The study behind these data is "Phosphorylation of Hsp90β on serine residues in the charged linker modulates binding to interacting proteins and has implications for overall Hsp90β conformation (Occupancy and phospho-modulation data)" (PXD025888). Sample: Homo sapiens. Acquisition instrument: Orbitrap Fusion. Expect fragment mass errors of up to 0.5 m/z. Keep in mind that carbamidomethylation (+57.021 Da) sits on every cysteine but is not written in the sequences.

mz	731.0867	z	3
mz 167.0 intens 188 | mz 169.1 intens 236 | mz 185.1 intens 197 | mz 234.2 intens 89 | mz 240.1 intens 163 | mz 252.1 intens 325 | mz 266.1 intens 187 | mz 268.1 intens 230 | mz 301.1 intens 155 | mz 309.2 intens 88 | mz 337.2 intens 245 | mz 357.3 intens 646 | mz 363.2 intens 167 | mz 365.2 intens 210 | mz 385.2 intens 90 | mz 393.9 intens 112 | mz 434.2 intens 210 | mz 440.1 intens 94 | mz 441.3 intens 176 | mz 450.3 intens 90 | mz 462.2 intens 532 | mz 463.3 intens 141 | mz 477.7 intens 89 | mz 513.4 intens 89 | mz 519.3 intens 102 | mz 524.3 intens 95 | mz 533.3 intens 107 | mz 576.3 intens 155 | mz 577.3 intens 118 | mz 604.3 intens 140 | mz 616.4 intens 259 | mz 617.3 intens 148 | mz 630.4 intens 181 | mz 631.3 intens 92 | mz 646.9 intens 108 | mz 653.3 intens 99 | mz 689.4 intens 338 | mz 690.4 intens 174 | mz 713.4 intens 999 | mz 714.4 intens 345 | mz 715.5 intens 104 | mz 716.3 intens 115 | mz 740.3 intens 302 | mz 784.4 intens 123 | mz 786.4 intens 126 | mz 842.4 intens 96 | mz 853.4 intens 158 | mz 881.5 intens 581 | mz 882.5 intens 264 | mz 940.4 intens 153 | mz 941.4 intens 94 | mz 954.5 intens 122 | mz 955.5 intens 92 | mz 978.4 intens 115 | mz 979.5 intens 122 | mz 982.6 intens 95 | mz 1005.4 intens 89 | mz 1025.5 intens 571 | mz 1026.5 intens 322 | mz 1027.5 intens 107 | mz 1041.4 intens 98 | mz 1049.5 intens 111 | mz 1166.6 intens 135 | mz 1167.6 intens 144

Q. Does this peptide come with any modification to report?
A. Yes; a heavy SILAC label on K2 and a heavy SILAC label on K23.

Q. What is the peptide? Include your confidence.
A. LK[+8.0142]AEPAAPPAAPSTPAPPPAVPK[+8.0142]
Estimated probability: 0.99

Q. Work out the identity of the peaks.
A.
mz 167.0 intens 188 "?" | mz 169.1 intens 236 "?" | mz 185.1 intens 197 "?" | mz 234.2 intens 89 "y2-H2O" | mz 240.1 intens 163 "?" | mz 252.1 intens 325 "y2" | mz 266.1 intens 187 "?" | mz 268.1 intens 230 "?" | mz 301.1 intens 155 "?" | mz 309.2 intens 88 "?" | mz 337.2 intens 245 "?" | mz 357.3 intens 646 "y7^2+" | mz 363.2 intens 167 "?" | mz 365.2 intens 210 "?" | mz 385.2 intens 90 "?" | mz 393.9 intens 112 "b8^2+" | mz 434.2 intens 210 "?" | mz 440.1 intens 94 "?" | mz 441.3 intens 176 "y9^2+" | mz 450.3 intens 90 "b4" | mz 462.2 intens 532 "?" | mz 463.3 intens 141 "?" | mz 477.7 intens 89 "b10^2+" | mz 513.4 intens 89 "b11^2+" | mz 519.3 intens 102 "y5" | mz 524.3 intens 95 "?" | mz 533.3 intens 107 "?" | mz 576.3 intens 155 "?" | mz 577.3 intens 118 "?" | mz 604.3 intens 140 "?" | mz 616.4 intens 259 "y6" | mz 617.3 intens 148 "?" | mz 630.4 intens 181 "?" | mz 631.3 intens 92 "?" | mz 646.9 intens 108 "?" | mz 653.3 intens 99 "?" | mz 689.4 intens 338 "b7" | mz 690.4 intens 174 "b7 M+1" | mz 713.4 intens 999 "y7" | mz 714.4 intens 345 "y7 M+1" | mz 715.5 intens 104 "?" | mz 716.3 intens 115 "?" | mz 740.3 intens 302 "b16^2+" | mz 784.4 intens 123 "y8" | mz 786.4 intens 126 "b8" | mz 842.4 intens 96 "?" | mz 853.4 intens 158 "?" | mz 881.5 intens 581 "y9" | mz 882.5 intens 264 "y9 M+1" | mz 940.4 intens 153 "?" | mz 941.4 intens 94 "?" | mz 954.5 intens 122 "b10" | mz 955.5 intens 92 "b10 M+1" | mz 978.4 intens 115 "?" | mz 979.5 intens 122 "?" | mz 982.6 intens 95 "y10" | mz 1005.4 intens 89 "?" | mz 1025.5 intens 571 "b11" | mz 1026.5 intens 322 "b11 M+1" | mz 1027.5 intens 107 "?" | mz 1041.4 intens 98 "?" | mz 1049.5 intens 111 "?" | mz 1166.6 intens 135 "y12" | mz 1167.6 intens 144 "?"

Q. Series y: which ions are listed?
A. y2, y5, y6, y7, y8, y9, y10 and y12.